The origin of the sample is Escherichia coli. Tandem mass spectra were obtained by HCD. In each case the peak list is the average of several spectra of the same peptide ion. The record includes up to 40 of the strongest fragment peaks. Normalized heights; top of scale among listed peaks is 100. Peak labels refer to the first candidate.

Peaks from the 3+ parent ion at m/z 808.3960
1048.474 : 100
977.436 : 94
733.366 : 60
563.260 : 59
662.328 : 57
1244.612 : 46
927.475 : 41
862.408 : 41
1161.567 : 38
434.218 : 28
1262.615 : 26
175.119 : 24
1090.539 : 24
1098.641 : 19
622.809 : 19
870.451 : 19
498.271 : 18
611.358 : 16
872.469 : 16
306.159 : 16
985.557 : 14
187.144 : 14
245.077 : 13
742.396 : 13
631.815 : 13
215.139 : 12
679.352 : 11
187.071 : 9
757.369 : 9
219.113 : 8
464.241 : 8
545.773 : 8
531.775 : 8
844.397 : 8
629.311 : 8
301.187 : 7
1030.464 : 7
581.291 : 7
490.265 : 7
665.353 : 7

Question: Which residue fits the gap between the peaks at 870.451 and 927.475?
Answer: The gap is 57.024, which matches glycine (G), residue mass 57.021.

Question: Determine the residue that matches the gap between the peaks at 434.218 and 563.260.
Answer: The spacing of 129.042 matches glutamate (E), whose residue mass is 129.043.

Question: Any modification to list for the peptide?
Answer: No.

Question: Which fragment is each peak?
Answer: 175.12 -> y1+, 187.07 -> int. AD, 187.14 -> int. TL-CO, 215.14 -> int. TL, 245.08 -> int. DE, 306.16 -> y2+, 434.22 -> y3+, 498.27 -> b4+, 563.26 -> y4+, 611.36 -> b5+, 629.31 -> int. PTWIM, 662.33 -> y5+, 733.37 -> y6+, 742.40 -> b6+, 757.37 -> int. PTWIMQ, 844.40 -> y7-H2O+, 862.41 -> y7+, 870.45 -> b7+, 927.48 -> b8+, 977.44 -> y8+, 1030.46 -> y9-H2O+, 1048.47 -> y9+, 1090.54 -> b9+, 1161.57 -> b10+, 1244.61 -> b11-H2O+, 1262.62 -> b11+

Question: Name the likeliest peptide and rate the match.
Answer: IPTWIMQGYATLADEAVEQMR (almost certain, 99%)

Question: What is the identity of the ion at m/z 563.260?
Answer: The peak at m/z 563.260 belongs to y4+, i.e. the last 4 residues (EQMR), charge 1+.

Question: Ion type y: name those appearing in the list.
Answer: y1, y2, y3, y4, y5, y6, y7, y8 and y9.